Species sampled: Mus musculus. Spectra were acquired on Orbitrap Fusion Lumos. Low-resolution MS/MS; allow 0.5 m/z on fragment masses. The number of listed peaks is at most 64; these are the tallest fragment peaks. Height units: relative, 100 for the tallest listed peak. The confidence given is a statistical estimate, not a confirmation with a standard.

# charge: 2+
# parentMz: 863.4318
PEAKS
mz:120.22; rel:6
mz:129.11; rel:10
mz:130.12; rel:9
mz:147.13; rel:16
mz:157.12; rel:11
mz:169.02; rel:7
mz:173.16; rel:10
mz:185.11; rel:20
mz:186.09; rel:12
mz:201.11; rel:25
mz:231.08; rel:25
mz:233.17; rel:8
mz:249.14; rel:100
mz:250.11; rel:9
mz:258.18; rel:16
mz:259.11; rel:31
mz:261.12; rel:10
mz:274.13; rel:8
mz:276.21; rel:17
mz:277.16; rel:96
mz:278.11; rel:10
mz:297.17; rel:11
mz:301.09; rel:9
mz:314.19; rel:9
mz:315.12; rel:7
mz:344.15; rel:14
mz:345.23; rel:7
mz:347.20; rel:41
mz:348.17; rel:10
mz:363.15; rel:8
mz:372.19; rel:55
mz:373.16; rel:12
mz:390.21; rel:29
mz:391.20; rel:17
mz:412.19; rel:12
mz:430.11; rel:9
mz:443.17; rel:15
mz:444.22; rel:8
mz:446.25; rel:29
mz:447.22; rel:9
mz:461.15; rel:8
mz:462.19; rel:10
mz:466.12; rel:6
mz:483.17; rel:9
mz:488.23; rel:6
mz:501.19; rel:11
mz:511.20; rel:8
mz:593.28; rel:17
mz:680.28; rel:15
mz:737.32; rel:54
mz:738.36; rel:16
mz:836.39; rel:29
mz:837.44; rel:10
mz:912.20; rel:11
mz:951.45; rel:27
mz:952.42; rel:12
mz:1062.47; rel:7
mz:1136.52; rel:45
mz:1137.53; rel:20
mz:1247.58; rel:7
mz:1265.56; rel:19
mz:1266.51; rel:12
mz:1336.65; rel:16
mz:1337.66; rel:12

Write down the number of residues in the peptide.
15 amino acid residues.

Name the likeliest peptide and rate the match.
ELM[+15.9949]GFNKSVNEARSK, 0.98

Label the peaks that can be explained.
120.22 = immonium F | 129.11 = y1-H2O | 147.13 = y1 | 372.19 = b3-H2O | 390.21 = b3 or y3 | 443.17 = y4-H2O | 447.22 = b4 | 461.15 = y4 | 462.19 = b8++ | 680.28 = a6 | 836.39 = b7 | 837.44 = b7 isotope | 1136.52 = b10 | 1137.53 = b10 isotope | 1247.58 = b11-H2O | 1265.56 = b11 | 1266.51 = b11 isotope | 1336.65 = y12 or b12

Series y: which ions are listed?
y1 and y4.

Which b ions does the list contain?
b4, b7, b8, b10 and b11.

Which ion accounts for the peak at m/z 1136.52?
The peak at m/z 1136.52 is the ion b10, which here means the first 10 residues (ELMGFNKSVN), charge 1+.